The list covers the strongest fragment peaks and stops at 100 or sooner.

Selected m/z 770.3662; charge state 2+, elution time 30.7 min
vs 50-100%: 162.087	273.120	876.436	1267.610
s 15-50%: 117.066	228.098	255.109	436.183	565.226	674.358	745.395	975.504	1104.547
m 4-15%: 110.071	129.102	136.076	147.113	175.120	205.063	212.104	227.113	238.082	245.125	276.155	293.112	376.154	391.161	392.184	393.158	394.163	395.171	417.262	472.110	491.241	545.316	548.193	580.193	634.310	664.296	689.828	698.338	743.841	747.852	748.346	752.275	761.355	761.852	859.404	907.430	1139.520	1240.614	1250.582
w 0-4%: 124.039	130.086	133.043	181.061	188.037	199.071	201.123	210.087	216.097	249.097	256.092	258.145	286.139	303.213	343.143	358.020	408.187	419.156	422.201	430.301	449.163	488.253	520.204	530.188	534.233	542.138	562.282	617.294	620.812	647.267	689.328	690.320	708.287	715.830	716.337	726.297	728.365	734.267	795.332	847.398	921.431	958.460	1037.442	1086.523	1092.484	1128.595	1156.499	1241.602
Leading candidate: [Carbamidomethyl]-SQYEVMAEQNRK [very likely, 85%]; another sequence or form [long shot, 15%]
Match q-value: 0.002 | Protein's organism: Homo sapiens | Observed mass: 1538.718 Da | Residues whose order the peaks leave open: none
Fragment assignments:
- a1+, 117.066
- y1-H2O+, 129.102
- y1-NH3+, 130.086
- imm. Y, 136.076
- y1+, 147.113
- a2+, 245.125
- b2-H2O+, 255.109
- b2-NH3+, 256.092
- b2+, 273.120
- internal-YE, 293.112
- y2+, 303.213
- internal-YEV, 392.184
- a3+, 408.187
- y3+, 417.262
- b3-NH3+, 419.156
- b3+, 436.183
- y8++, 488.253
- y4+, 545.316
- b4-NH3+, 548.193
- b4+, 565.226
- y10++, 634.310
- b5-NH3+, 647.267
- b5+, 664.296
- y5+, 674.358
- y11-H2O++, 689.328
- y11-NH3++, 689.828
- y11++, 698.338
- y6-NH3+, 728.365
- y6+, 745.395
- precursor-H2O++, 761.355
- precursor-NH3++, 761.852
- b6+, 795.332
- y7-NH3+, 859.404
- y7+, 876.436
- y8+, 975.504
- y9+, 1104.547
- y10-NH3+, 1250.582
- y10+, 1267.610

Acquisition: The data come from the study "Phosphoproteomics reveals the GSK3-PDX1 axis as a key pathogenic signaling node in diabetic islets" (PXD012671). The study's record names Homo sapiens and Mus musculus. Sample conditions: material: pancreatic islets. Digest: trypsin. The measurements used Q Exactive as the mass spectrometer and HCD for fragmentation.